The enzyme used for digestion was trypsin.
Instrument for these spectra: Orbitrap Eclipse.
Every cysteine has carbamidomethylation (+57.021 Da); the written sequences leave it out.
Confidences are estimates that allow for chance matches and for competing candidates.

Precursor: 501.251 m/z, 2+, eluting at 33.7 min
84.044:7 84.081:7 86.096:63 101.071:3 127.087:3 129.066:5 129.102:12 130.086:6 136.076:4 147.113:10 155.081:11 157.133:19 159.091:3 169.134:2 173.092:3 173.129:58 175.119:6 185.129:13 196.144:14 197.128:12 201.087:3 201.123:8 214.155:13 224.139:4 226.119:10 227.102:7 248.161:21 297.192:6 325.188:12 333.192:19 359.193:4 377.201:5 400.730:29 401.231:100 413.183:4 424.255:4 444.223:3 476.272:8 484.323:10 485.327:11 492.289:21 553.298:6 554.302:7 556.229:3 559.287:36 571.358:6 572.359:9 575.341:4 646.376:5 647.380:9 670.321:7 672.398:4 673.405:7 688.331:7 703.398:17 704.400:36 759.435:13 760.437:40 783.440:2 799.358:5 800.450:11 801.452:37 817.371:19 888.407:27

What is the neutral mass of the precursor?
Subtract 1.00728 from the m/z and multiply the result by 2: 1000.487 Da.

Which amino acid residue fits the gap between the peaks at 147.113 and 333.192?
It works out to 186.079, which fits tryptophan (W) (residue mass 186.079).

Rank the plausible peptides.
{"IAEEPEWK": "very high"}

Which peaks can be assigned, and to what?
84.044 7 immonium E-18
84.081 7 immonium K-17
86.096 63 immonium L/I
101.071 3 ?
127.087 3 ?
129.066 5 ?
129.102 12 y1-18
130.086 6 y1-17
136.076 4 ?
147.113 10 y1
155.081 11 ?
157.133 19 a2
159.091 3 immonium W
169.134 2 ?
173.092 3 ?
173.129 58 ?
175.119 6 ?
185.129 13 b2
196.144 14 ?
197.128 12 ?
201.087 3 ?
201.123 8 ?
214.155 13 ?
224.139 4 ?
226.119 10 ?
227.102 7 ?
248.161 21 ?
297.192 6 ?
325.188 12 ?
333.192 19 y2
359.193 4 ?
377.201 5 ?
400.730 29 ?
401.231 100 ?
413.183 4 int PEW
424.255 4 ?
444.223 3 y3-18
476.272 8 ?
484.323 10 ?
485.327 11 ?
492.289 21 ?
553.298 6 ?
554.302 7 ?
556.229 3 ?
559.287 36 y4
571.358 6 ?
572.359 9 ?
575.341 4 ?
646.376 5 ?
647.380 9 ?
670.321 7 y5-18
672.398 4 ?
673.405 7 ?
688.331 7 y5
703.398 17 ?
704.400 36 ?
759.435 13 ?
760.437 40 ?
783.440 2 ?
799.358 5 y6-18
800.450 11 ?
801.452 37 ?
817.371 19 y6
888.407 27 y7

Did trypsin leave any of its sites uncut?
No site was missed.

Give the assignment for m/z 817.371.
The peak at m/z 817.371 is assigned to y6, which represents the last 6 residues (EEPEWK), charge 1+.

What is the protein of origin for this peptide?
Epimerase protein SDR39U1 chloroplastic (KIW84_074170, A0A9D4ZWI0, Pisum sativum), residues 98 to 105.